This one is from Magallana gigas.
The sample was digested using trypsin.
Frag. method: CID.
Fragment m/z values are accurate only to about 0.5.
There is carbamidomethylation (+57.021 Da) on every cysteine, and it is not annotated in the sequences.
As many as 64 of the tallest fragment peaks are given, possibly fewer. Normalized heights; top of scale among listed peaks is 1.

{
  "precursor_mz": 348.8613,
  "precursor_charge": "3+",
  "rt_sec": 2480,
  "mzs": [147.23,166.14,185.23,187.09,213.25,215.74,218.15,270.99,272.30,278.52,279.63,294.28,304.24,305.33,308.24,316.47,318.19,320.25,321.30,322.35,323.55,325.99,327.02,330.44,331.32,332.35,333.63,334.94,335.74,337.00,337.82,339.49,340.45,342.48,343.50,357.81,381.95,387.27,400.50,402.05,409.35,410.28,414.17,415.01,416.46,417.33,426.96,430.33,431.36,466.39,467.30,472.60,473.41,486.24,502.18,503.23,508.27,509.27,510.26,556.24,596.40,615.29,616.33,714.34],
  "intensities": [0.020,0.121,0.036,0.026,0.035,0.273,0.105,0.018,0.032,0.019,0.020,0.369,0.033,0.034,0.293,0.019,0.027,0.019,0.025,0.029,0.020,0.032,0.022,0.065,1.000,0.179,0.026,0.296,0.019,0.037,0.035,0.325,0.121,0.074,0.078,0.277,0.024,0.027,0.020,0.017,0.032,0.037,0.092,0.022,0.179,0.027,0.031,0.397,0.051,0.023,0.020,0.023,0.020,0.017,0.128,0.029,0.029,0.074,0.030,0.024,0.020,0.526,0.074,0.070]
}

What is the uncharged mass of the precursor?
The expression (m/z − 1.00728) × 3 evaluates to 1043.562 Da.

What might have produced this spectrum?
DRDDLVIAK
Probability correct: 0.99

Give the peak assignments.
y3²⁺ 166.14; y4²⁺ 215.74; y2 218.15; b5²⁺ 308.24; y3 331.32; b6²⁺ 357.81; b7²⁺ 414.17; y4 430.33; y4 13C 431.36; b4 502.18; b4 13C 503.23; b5 615.29; b5 13C 616.33; b6 714.34

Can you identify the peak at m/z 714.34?
The peak at m/z 714.34 is the ion b6, which here means the first 6 residues (DRDDLV), charge 1+.